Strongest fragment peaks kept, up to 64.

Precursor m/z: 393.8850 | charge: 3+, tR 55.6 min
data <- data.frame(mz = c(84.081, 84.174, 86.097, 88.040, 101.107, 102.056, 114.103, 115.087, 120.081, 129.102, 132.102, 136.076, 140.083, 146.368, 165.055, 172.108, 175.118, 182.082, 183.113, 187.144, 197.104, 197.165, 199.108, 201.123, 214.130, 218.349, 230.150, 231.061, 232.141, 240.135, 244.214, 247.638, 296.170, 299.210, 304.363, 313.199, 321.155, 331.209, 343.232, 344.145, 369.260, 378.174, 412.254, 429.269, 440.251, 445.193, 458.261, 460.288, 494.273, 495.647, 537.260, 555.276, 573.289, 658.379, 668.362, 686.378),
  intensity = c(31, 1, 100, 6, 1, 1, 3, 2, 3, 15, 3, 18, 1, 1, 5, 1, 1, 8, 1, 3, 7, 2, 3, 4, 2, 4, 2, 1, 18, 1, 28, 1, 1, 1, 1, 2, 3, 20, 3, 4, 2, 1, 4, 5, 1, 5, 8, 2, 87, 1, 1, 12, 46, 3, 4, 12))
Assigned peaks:
| m/z | ion |
|---|---|
| 182.08 | y1 |
| 494.27 | y4 |
| 247.64 | y4²⁺ |
| 230.15 | b2 |
| 343.23 | b3 |
| 458.26 | b4 |
| 573.29 | b5 |
| 686.38 | b6 |
| 321.16 | y2-NH3 |
| 378.17 | y3-NH3 |
| 440.25 | b4-H2O |
| 555.28 | b5-H2O |
| 668.36 | b6-H2O |
| 101.11 | a1 |
| 658.38 | a6 |
| 214.13 | internal-GR |
| 231.06 | internal-DD |
| 313.20 | internal-VGR |
| 344.15 | internal-LDD |
| 445.19 | internal-TLDD |
| 84.08 | Imm-K-NH3 |
| 86.10 | Imm-L/I |
| 88.04 | Imm-D |
| 136.08 | Imm-Y |
Candidates, best first:
- KTLDDIVGRY (prob. 0.99)
Mods: none | Error: +3.1 ppm | Share of listed intensity explained: 71% | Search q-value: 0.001 | Source protein: Dystonin (DST, Q03001) | Measured neutral mass: 1178.633 Da | Residues the ladder does not order: K1-T2, V7-R9

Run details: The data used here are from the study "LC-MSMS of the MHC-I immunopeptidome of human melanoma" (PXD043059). The sample comes from Homo sapiens. Sample details: extract: MHC class I immunoprecipitated peptides. The peptides were measured without protease digestion. What were the spectra measured on? orbitrap.